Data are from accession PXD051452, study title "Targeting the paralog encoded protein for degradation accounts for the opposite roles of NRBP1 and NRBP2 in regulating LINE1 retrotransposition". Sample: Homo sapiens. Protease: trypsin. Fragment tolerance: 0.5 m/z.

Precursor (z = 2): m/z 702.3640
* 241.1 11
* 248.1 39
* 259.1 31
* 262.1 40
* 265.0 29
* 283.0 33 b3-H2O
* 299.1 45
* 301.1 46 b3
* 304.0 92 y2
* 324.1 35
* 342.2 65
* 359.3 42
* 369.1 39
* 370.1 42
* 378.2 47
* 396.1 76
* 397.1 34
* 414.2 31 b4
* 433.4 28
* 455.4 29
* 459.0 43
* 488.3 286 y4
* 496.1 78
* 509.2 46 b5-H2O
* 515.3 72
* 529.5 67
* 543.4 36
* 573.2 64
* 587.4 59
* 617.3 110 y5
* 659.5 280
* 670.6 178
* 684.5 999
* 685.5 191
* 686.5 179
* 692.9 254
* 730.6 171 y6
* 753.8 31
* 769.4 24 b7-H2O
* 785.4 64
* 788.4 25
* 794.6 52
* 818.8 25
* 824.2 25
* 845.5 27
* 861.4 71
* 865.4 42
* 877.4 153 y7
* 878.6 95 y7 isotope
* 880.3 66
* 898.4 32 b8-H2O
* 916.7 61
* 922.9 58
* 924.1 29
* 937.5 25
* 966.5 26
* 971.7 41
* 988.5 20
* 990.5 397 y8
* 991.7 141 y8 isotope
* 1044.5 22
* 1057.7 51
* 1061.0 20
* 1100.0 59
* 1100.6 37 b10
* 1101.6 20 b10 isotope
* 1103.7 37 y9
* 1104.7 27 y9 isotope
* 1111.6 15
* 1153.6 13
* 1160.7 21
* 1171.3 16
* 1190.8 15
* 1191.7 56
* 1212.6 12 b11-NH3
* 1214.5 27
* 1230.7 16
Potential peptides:
1) [Acetyl]-GNSIIM[Oxidation]LEALER: moderate